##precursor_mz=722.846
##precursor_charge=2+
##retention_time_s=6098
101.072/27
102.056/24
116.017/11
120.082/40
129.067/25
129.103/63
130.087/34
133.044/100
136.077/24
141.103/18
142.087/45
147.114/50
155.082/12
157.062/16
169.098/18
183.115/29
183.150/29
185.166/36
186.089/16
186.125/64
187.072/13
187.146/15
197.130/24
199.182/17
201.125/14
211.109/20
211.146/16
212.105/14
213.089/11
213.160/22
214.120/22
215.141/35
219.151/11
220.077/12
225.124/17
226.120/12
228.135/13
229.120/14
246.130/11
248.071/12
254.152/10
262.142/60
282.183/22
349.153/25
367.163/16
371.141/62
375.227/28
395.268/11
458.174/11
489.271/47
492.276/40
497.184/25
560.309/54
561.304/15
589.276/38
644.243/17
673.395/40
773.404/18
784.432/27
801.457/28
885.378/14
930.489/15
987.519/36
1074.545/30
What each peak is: imm. Q = 101.072 | imm. E = 102.056 | y1-H2O = 129.103 | y1-NH3 = 130.087 | imm. C(cam) = 133.044 | y1 = 147.114 | a2 = 183.115 | b2 = 211.109 | y2 = 262.142 | b3 = 371.141 | y3 = 375.227 | b4 = 458.174 | y4 = 489.271 | b5-H2O = 497.184 | y5 = 560.309 | b6 = 644.243 | y6 = 673.395 | y7-NH3 = 784.432 | y7 = 801.457 | b8 = 885.378 | y8 = 930.489 | y9 = 987.519 | y10 = 1074.545
Suggested sequence: [Gln->pyro-Glu]-QVC[Carbamidomethyl]SGEQLANLDK (firm, 99%)
Calculated mass: 1443.6664 Da
Intensity explained: 50%
Taxon: Homo sapiens
Stretches of unproven order: Q1-V2

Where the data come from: The sample was taken from Homo sapiens. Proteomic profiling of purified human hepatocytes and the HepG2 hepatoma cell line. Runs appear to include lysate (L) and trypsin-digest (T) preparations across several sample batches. Recorded for this sample: method: Q Exactive, LC-MS/MS. Proteins were proteolysed with trypsin. MS/MS fragmentation: HCD.